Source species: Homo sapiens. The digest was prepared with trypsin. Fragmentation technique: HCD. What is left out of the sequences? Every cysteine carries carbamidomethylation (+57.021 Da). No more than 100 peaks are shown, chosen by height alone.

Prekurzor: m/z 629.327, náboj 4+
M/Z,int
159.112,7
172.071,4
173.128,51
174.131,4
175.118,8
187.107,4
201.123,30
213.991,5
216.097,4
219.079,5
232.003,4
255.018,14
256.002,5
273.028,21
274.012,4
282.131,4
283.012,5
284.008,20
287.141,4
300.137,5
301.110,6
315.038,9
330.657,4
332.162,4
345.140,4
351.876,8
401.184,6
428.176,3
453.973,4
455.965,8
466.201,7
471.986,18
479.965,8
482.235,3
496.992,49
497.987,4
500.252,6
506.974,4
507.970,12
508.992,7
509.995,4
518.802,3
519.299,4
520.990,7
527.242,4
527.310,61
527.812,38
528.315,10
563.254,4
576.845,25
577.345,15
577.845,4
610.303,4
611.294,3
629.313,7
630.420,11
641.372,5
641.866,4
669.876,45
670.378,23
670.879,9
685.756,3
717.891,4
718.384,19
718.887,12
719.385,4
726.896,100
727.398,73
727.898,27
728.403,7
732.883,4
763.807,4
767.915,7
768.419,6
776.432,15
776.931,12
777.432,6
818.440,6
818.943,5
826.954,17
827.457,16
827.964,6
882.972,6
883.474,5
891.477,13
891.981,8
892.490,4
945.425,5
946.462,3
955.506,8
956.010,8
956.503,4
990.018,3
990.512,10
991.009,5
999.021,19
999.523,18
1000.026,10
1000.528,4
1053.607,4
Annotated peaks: 175.12 [y1+ +R], 1053.61 [y9+], 527.31 [y9++], 351.88 [y9+++], 576.85 [y10++ +V], 641.37 [y11++ +E], 669.88 [y12++ +G], 726.90 [y13++ +N], 776.43 [y14++ +V], 826.95 [y15++ +T], 891.48 [y16++ +E], 955.51 [y18++ +GA], 999.02 [y19++ +S], 201.12 [b2+ +SL], 332.16 [b3+ +M], 518.80 [y9-NH3++], 717.89 [y13-H2O++], 718.38 [y13-NH3++], 767.92 [y14-NH3++], 818.44 [y15-NH3++], 882.97 [y16-NH3++], 990.02 [y19-H2O++], 990.51 [y19-NH3++], 401.18 [b4-H2O+], 500.25 [b5-H2O+], 945.43 [b10-H2O+], 173.13 [a2+], 159.11 [internal-SV-CO], 172.07 [internal-NG], 187.11 [internal-SV], 216.10 [internal-SGA], 219.08 [internal-MS], 345.14 [internal-SGAE], 174.13 [a2+ isotope], 519.30 [y9-NH3++ isotope], 527.81 [y9++ isotope], 528.32 [y9++ 2nd isotope], 577.35 [y10++ isotope], 577.85 [y10++ 2nd isotope], 670.38 [y12++ isotope], 670.88 [y12++ 2nd isotope], 718.89 [y13-NH3++ isotope], 719.39 [y13-NH3++ 2nd isotope], 727.40 [y13++ isotope], 727.90 [y13++ 2nd isotope], 728.40 [y13++ 3rd isotope], 768.42 [y14-NH3++ isotope], 776.93 [y14++ isotope], 777.43 [y14++ 2nd isotope], 818.94 [y15-NH3++ isotope], 827.46 [y15++ isotope], 827.96 [y15++ 2nd isotope], 883.47 [y16-NH3++ isotope], 891.98 [y16++ isotope], 892.49 [y16++ 2nd isotope], 956.01 [y18++ isotope], 991.01 [y19-NH3++ isotope], 999.52 [y19++ isotope], 1000.03 [y19++ 2nd isotope], 1000.53 [y19++ 3rd isotope]
Possible identities:
#1 SLMSVSGAETVNGEVPATPVKRER: 99%
Elemental formula: C105H180N32O37S; Order not shown by the fragments: S1-L2, S4-V5, G7-A8, P16-E23